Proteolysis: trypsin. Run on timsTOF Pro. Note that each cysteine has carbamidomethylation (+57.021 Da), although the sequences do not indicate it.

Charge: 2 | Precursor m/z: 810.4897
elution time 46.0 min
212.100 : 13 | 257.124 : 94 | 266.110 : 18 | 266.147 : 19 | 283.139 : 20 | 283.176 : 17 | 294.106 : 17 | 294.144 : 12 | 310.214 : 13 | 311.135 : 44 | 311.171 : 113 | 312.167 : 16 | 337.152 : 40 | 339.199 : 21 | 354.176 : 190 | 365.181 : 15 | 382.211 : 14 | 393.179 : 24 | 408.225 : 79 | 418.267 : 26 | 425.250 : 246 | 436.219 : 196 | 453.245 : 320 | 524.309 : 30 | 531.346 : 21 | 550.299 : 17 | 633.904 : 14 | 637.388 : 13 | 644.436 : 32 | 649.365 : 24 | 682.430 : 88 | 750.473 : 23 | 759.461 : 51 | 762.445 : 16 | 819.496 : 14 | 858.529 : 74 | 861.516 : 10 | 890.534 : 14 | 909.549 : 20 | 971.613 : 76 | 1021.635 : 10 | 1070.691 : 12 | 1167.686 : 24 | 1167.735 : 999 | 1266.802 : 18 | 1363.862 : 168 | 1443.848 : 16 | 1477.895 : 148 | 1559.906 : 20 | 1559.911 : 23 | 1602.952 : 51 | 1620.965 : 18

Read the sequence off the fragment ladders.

Since the precursor at m/z 810.4897 has charge 2+, its neutral mass is 1618.965 Da.

y series read C-terminus first; origin at water plus a proton (19.018):
y(n) 418.267: +399.249 = a gap that this step does not resolve
y(n) 531.346: +113.079 = L/I
y(n) 644.436: +113.090 = L/I
y(n) 759.461: +115.025 = D
y(n) 858.529: +99.068 = V
y(n) 971.613: +113.084 = L/I
y(n) 1070.691: +99.078 = V
y(n) 1167.735: +97.044 = P
y(n) 1266.802: +99.067 = V
y(n) 1363.862: +97.060 = P
y(n) 1477.895: +114.033 = N
Beyond the last y ion, up to the whole peptide (MH+): 142.08 = maybe A + A

b-ion ladder, read starting at the N-terminus, from a single proton (1.007):
b(n) 257.124: +256.117 = maybe Q + Q
b(n) 354.176: +97.052 = P
b(n) 453.245: +99.069 = V
b(n) 550.299: +97.054 = P
b(n) 649.365: +99.066 = V
b(n) 762.445: +113.080 = L/I
b(n) 861.516: +99.071 = V

Combined: {142.08}NPVPVLVDLL{399.249}. These steps give only the mass of each gap. Mass does not tell L from I, so L stands for either.

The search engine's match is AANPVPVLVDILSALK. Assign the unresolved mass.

142.08 Da is AA, whose residues add up to 142.074.
399.249 Da is SALK, whose residues add up to 399.248.
The peptide's calculated mass is 1618.966 Da.

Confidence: 0.99
Assigned peaks: 418.267: y4, 531.346: y5, 644.436: y6, 759.461: y7, 858.529: y8, 971.613: y9, 1070.691: y10, 1167.735: y11, 1266.802: y12, 633.904: y12++, 1363.862: y13, 682.430: y13++, 1477.895: y14, 257.124: b3, 354.176: b4, 453.245: b5, 550.299: b6, 649.365: b7, 762.445: b8, 861.516: b9, 337.152: b4-NH3, 436.219: b5-NH3, 425.250: a5, 283.139: int(ANP), 310.214: int(PVL), 311.171: int(NPV), 382.211: int(ANPV), 408.225: int(NPVP), 524.309: int(PVLVD), 637.388: int(PVLVDI)